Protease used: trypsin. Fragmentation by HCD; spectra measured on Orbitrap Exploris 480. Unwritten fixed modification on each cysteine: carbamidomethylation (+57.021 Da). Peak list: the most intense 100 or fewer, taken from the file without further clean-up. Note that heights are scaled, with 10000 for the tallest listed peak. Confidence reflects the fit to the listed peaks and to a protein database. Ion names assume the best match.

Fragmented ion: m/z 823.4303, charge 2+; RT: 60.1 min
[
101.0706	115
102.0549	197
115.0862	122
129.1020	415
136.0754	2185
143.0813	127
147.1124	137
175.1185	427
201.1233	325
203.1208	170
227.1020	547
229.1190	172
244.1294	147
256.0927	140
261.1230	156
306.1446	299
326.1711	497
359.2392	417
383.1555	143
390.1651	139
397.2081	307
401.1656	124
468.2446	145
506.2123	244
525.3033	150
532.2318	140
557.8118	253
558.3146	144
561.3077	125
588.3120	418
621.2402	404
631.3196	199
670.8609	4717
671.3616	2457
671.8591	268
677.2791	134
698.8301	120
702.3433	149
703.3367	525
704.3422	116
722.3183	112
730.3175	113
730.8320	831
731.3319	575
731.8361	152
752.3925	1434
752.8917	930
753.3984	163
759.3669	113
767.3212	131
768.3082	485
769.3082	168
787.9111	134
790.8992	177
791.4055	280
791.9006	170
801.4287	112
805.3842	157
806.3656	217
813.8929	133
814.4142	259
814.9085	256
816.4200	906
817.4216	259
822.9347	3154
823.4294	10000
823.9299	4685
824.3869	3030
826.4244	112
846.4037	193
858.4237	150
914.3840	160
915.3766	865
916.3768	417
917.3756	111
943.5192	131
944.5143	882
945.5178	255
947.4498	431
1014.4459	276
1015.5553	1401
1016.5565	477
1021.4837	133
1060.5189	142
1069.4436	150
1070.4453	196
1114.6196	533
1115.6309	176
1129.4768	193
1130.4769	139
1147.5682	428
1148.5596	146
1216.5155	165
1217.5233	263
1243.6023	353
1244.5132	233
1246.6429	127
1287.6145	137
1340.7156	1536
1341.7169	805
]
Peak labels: 102.05 (immonium E), 115.09 (a2), 136.08 (immonium Y), 143.08 (b2), 175.12 (y1), 201.12 (internal-EV-CO), 227.10 (internal-PE), 229.12 (internal-EV), 261.12 (internal-YP), 306.14 (b3), 326.17 (internal-PEV), 359.24 (y3), 390.17 (internal-YPE), 397.21 (internal-PEVA), 525.30 (internal-PEVAK), 557.81 (y10²⁺), 558.31 (y10²⁺ iso1), 588.31 (y5), 670.86 (y12²⁺), 671.36 (y12²⁺ iso1), 671.86 (y12²⁺ iso2), 702.34 (b7), 703.34 (y6), 704.34 (y6 iso1), 752.39 (y13²⁺), 752.89 (y13²⁺ iso1), 753.40 (y13²⁺ iso2), 787.91 (y14²⁺), 816.42 (y7), 817.42 (y7 iso1), 823.43 (p²⁺), 823.93 (p²⁺ iso1), 943.52 (b9), 944.51 (y8), 945.52 (y8 iso1), 1015.56 (y9), 1016.56 (y9 iso1), 1114.62 (y10), 1115.63 (y10 iso1), 1287.61 (b12), 1340.72 (y12), 1341.72 (y12 iso1)
Likeliest peptide: AAYPEVAKLDNDALR
Estimated probability: 0.99
Modifications: none | Mass error: -0.7 ppm | Matched intensity: 68% | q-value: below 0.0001 | Source protein: Protein translocase subunit SecA (secA, A0A6N2WLR3) | Protein positions: 31-45 | Protein's organism: Bacteroides intestinalis | Measured neutral mass: 1644.846 Da
Likely also present: EGVDVSITGNSTNPTR, 2+, precursor 823.90. Ions: 401.17 (b4), 846.40 (y8), 858.42 (b9), 947.45 (y9), 1147.57 (y11), 1246.64 (y12)